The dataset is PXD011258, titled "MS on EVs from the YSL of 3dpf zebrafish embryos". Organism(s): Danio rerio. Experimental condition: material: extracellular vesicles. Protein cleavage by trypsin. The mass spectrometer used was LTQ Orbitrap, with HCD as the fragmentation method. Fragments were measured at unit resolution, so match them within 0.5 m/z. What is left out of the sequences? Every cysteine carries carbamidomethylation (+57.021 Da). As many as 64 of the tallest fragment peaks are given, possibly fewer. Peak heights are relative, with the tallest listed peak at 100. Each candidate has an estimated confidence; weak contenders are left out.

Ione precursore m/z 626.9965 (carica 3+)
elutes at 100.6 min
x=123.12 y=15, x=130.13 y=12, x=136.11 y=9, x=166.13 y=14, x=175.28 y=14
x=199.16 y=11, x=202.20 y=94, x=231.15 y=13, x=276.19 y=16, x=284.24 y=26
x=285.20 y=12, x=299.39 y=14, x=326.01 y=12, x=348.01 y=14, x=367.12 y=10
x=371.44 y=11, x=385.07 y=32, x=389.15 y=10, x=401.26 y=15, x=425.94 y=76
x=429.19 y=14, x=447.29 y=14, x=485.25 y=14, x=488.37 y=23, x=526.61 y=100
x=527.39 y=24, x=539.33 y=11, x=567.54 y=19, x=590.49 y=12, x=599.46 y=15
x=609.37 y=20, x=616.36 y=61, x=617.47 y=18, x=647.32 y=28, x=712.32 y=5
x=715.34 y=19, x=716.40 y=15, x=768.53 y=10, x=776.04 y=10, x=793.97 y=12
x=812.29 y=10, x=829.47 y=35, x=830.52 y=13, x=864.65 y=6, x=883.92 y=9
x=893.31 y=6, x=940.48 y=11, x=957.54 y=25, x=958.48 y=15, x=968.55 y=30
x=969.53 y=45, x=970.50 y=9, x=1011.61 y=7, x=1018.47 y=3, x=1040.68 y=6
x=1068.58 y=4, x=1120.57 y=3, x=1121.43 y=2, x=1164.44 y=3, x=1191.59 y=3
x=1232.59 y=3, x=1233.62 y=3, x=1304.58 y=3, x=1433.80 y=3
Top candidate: VM[Oxidation]TVAEFQQNVQSILR
ID confidence: confident
Modifications: oxidation on M2; Chemical formula: C81H135N23O26S; Share of listed intensity explained: 28%; Bonds covered: 9 of 15; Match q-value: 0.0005; Source protein: Apolipoprotein Bb, tandem duplicate 1 isoform X1 (apobb.1, A0A8M2B7H0); Organism: Danio rerio; Measured neutral mass: 1877.968 Da
Labelled peaks: {"401.26": "y3", "488.37": "y4", "616.36": "y5", "715.34": "y6", "829.47": "y7", "957.54": "y8", "1232.59": "y10", "348.01": "b3", "447.29": "b4", "647.32": "b6", "1164.44": "b10", "940.48": "y8-NH3", "1068.58": "y9-NH3", "429.19": "b4-H2O", "617.47": "y5 iso1", "830.52": "y7 iso1", "958.48": "y8 iso1"}